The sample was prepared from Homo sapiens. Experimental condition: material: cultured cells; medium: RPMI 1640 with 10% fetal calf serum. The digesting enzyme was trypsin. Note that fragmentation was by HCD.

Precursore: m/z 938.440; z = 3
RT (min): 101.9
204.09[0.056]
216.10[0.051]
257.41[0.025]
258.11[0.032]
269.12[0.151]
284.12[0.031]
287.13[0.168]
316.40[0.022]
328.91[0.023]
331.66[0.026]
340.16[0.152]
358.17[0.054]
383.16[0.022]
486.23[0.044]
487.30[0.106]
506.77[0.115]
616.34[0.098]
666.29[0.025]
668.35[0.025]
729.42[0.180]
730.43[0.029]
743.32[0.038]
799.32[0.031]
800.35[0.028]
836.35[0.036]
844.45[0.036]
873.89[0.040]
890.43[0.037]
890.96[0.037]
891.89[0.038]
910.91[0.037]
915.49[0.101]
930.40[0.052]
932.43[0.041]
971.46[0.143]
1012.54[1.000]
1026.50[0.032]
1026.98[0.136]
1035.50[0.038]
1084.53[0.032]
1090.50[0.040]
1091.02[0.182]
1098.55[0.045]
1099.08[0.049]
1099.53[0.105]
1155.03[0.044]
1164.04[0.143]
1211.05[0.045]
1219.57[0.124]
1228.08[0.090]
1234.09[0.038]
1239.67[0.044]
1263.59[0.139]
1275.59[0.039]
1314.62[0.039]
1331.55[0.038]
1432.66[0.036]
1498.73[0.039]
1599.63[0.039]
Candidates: {"ANTAQEQQYGSHEENLPADLEALQR as its M+1 isotope": "good"}
Bonds covered: 13 of 24
Protein's organism: Homo sapiens
Neutral mass: 2812.298 Da (M+1 peak)
Order taken from the database: A1-T3, Y9-E14, N15-L16, A22-R25
Marked peaks: {"216.10": "int(NT)", "258.11": "int(QE)", "269.12": "b3-H2O", "284.12": "int(PAD)", "287.13": "b3", "340.16": "b4-H2O", "358.17": "b4", "486.23": "b5", "487.30": "y4", "506.77": "y9²⁺", "616.34": "y5", "729.42": "y6", "844.45": "y7", "891.89": "b16-H2O²⁺", "915.49": "y8", "932.43": "prec-NH3³⁺", "971.46": "y17²⁺", "1012.54": "y9", "1026.50": "y18-H2O²⁺", "1026.98": "y18-NH3²⁺", "1035.50": "y18²⁺", "1091.02": "y19-NH3²⁺", "1099.53": "y19²⁺", "1155.03": "y20-H2O²⁺", "1164.04": "y20²⁺", "1219.57": "y21-NH3²⁺", "1228.08": "y21²⁺", "1239.67": "y11", "1263.59": "y22²⁺"}